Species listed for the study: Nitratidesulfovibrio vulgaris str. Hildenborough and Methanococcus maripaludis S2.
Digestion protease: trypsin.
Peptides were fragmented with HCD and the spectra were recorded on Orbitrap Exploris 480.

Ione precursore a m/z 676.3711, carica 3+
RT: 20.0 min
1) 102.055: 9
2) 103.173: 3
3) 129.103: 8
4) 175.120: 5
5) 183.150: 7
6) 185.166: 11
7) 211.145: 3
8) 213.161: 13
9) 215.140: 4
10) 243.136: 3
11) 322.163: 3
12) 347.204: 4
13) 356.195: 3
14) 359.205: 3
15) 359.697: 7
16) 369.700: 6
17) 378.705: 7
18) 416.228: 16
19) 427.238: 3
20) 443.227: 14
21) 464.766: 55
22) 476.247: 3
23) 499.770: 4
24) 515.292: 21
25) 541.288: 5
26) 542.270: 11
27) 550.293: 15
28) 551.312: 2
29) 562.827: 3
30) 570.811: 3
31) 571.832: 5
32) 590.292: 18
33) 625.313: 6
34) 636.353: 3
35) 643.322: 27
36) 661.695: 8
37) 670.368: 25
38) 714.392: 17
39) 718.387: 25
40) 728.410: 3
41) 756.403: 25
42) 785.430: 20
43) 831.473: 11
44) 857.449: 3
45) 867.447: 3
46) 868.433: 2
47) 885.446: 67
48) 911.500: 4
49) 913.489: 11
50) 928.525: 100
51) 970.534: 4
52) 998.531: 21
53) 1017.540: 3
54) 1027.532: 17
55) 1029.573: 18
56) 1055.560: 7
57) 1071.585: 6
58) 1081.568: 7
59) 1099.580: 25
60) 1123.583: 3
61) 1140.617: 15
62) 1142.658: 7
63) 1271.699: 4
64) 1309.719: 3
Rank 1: RGNVDTIELTPIKNEATR (confidence 0.99)
Modified residues: none
Elemental formula: C85H147N27O30
Theoretical neutral mass: 2026.0807 Da
Backbone bonds with an ion: 12 of 17
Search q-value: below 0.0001
Observed mass: 2026.091 Da
Stretches of unproven order: R1-D5, A16-T17
Matched peaks: imm(E) = 102.055, y(1) = 175.120, internal PI-CO = 183.150, internal PI = 211.145, internal TI = 215.140, internal IE = 243.136, b(6)++ = 322.163, y(3) = 347.204, y(6)++ = 359.697, b(7)-H2O++ = 369.700, b(7)++ = 378.705, b(8)++ = 443.227, y(8)++ = 464.766, y(4) = 476.247, b(9)++ = 499.770, y(9)++ = 515.292, b(10)-H2O++ = 541.288, b(5) = 542.270, b(10)++ = 550.293, y(10)-H2O++ = 562.827, y(10)++ = 571.832, y(5) = 590.292, b(6)-H2O = 625.313, y(11)++ = 636.353, b(6) = 643.322, prec-H2O+++ = 670.368, y(6) = 718.387, a(7) = 728.410, b(7) = 756.403, y(7) = 831.473, a(8) = 857.449, b(8) = 885.446, y(8)-NH3 = 911.500, y(8) = 928.525, a(9) = 970.534, b(9) = 998.531, y(9) = 1029.573, a(10) = 1071.585, b(10)-H2O = 1081.568, b(10) = 1099.580, y(10) = 1142.658, y(11) = 1271.699, b(12) = 1309.719
Likely also present: LVLNQAAQVGPSR/2 at m/z 676.89, with b(2) = 213.161, y(3) = 359.205, y(4) = 416.228, y(7) = 714.392, y(8) = 785.430, y(9) = 913.489, y(10) = 1027.532, y(11) = 1140.617